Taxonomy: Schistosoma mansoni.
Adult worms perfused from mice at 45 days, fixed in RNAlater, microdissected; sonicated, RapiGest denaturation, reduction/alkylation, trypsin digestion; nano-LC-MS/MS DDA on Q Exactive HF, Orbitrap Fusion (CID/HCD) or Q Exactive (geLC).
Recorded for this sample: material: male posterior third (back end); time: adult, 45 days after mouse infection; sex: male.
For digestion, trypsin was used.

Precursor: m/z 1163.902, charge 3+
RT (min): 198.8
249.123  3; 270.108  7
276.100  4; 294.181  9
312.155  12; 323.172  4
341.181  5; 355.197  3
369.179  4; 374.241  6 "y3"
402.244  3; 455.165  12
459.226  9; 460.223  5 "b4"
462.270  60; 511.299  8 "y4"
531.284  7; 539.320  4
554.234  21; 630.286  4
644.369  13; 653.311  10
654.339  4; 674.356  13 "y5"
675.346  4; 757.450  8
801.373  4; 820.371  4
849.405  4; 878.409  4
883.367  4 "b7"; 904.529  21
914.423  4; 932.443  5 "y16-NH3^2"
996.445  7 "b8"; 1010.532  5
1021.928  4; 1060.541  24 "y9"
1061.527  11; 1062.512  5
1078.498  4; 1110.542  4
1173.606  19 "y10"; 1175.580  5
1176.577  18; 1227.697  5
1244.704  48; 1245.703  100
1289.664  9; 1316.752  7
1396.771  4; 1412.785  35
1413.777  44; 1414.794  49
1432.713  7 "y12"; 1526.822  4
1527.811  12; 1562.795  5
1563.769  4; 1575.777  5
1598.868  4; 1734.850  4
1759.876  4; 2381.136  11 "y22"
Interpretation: LAM(+15.99)QEFM(+15.99)ILPTGASSFTEAMQIGTEVYHNLK
Assignment confidence: 0.90
Mods: oxidation on M3 and oxidation on M7 | Formula: C154H241N37O49S3 | Theoretical neutral mass: 3488.6666 Da | Backbone bonds with an ion: 10 of 30 | Observed mass: 3488.684 Da | Residues whose order the peaks leave open: L1-Q4, E5-M7, P10-A19, M20-Q21, G23-V26, N29-K31